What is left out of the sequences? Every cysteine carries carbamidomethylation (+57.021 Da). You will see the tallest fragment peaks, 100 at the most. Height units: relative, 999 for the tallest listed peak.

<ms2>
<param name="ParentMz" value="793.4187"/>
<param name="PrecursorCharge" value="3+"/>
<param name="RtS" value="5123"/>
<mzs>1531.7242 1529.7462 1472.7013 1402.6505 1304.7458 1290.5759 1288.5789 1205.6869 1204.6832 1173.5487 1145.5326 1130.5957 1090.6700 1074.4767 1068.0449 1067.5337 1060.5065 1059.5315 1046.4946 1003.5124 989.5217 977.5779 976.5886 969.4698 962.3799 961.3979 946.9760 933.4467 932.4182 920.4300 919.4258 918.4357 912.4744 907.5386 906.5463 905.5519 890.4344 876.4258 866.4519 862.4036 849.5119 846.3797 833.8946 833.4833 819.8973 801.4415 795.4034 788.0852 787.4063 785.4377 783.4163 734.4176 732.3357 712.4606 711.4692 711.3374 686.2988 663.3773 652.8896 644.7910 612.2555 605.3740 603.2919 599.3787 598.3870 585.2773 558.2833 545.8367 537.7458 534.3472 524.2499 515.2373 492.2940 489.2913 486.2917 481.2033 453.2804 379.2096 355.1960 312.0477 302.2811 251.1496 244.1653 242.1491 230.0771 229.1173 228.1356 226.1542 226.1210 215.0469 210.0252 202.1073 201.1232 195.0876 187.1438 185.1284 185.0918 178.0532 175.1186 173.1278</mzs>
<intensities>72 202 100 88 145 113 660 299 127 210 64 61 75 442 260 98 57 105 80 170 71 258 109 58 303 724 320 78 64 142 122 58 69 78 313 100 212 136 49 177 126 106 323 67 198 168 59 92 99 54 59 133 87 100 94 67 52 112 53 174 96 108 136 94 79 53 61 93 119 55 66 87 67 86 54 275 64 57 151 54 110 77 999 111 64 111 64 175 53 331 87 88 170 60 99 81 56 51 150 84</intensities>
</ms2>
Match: MRSLDENDLVDIAGHILLQ[Deamidated]PK, high, 98%
Precursor mass error: +1.3 ppm | Bond coverage: 15 of 20 | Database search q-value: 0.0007 | Species: Ectocarpus siliculosus | Precursor neutral mass: 2377.234 Da | Residues whose order the peaks leave open: M1-D5, P20-K21
Peak identities: 244.17 y2 | 486.29 y4 | 599.38 y5 | 712.46 y6 | 849.51 y7 | 906.55 y8 | 977.58 y9 | 489.29 y9^2+ | 1090.67 y10 | 545.84 y10^2+ | 1205.69 y11 | 1304.75 y12 | 652.89 y12^2+ | 603.29 b5 | 732.34 b6 | 846.38 b7 | 961.40 b8 | 481.20 b8^2+ | 1074.48 b9 | 537.75 b9^2+ | 1173.55 b10 | 1288.58 b11 | 644.79 b11^2+ | 1472.70 b13 | 1529.75 b14 | 833.89 b15^2+ | 890.43 b16^2+ | 946.98 b17^2+ | 1003.51 b18^2+ | 1068.04 b19^2+ | 226.15 y2-H2O | 355.20 y3-H2O | 585.28 b5-H2O | 1059.53 b19-NH3^2+ | 1046.49 a9 | 787.41 precursor-H2O^3+ | 173.13 internal-SL-CO | 185.13 internal-IA | 195.09 internal-GH | 201.12 internal-SL | 229.12 internal-LD | 230.08 internal-ND | 242.15 internal-IAG | 251.15 internal-HI | 379.21 internal-IAGH

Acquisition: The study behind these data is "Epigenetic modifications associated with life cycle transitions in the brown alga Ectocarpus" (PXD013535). The biological material was derived from Ectocarpus siliculosus. Conditions of this sample: strain: Ec32; material: histones from isolated nuclei; extract: acid-extracted histones, SDS-PAGE gel band, protease digest. The digest was prepared with trypsin. Instrument and fragmentation method: Q Exactive HF-X, HCD.